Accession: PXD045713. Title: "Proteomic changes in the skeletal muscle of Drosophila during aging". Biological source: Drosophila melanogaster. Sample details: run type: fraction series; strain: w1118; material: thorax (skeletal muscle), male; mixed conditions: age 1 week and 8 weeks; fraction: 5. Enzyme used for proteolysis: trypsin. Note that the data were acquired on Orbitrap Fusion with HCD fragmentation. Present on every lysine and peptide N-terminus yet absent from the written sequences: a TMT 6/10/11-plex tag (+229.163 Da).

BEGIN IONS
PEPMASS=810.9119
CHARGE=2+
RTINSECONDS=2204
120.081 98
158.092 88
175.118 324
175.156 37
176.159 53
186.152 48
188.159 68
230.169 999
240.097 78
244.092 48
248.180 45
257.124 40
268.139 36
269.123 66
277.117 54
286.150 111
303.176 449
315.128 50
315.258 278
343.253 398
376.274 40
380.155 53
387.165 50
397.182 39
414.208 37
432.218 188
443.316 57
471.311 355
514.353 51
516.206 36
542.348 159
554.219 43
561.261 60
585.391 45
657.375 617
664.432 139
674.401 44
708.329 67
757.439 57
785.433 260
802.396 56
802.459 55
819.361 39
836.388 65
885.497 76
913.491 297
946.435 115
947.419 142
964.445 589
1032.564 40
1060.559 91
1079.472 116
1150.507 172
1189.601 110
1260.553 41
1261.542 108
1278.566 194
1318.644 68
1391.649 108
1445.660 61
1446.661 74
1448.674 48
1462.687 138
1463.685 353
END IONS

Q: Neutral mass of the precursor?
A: Multiplying (m/z − 1.00728) by 2 gives a neutral mass of 1619.809 Da.

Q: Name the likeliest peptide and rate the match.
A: LQADQQFEEQR 99%

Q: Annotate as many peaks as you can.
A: Imm-F at 120.081; y1-NH3 at 158.092; y1 at 175.118; whole tag at 230.169; internal-DQ at 244.092; internal-QQ at 257.124; internal-FE at 277.117; y2-NH3 at 286.150; y2 at 303.176; internal-QAD at 315.128; a1 at 315.258; b1 at 343.253; y3-H2O at 414.208; y3 at 432.218; a2 at 443.316; b2 at 471.311; a3 at 514.353; b3 at 542.348; y4 at 561.261; b4 at 657.375; y5 at 708.329; a5 at 757.439; b5 at 785.433; prec-NH3++ at 802.396; y6-NH3 at 819.361; y6 at 836.388; a6 at 885.497; b6 at 913.491; y7-H2O at 946.435; y7-NH3 at 947.419; y7 at 964.445; a7 at 1032.564; b7 at 1060.559; y8 at 1079.472; y9 at 1150.507; b8 at 1189.601; y10-H2O at 1260.553; y10-NH3 at 1261.542; y10 at 1278.566; b9 at 1318.644